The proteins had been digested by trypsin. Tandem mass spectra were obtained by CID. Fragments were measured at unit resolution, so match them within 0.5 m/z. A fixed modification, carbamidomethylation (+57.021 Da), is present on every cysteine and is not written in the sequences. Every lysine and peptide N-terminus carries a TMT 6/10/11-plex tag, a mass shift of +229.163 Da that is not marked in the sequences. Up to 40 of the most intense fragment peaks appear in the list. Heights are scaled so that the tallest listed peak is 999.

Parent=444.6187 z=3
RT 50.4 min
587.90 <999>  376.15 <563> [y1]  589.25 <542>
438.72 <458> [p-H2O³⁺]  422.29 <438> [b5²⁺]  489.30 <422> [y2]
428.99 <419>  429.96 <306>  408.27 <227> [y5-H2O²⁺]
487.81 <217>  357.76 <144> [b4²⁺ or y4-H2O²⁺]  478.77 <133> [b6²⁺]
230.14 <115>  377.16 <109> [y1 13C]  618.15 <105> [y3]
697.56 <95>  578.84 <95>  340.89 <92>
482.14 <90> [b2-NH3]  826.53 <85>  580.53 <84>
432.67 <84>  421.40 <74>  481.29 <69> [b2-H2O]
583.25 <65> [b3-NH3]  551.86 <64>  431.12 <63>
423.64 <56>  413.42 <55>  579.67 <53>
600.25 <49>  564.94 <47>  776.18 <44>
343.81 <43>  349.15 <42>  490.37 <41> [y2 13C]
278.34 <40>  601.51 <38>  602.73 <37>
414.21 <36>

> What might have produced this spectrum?
RLTNELK
Conf.: probable, 95%

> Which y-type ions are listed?
y1, y2 and y3.

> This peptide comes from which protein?
Isoform 5 of Tropomyosin alpha-1 chain (TPM1, P09493-5, Homo sapiens), residues 233 to 239 (shared; other genes: 1).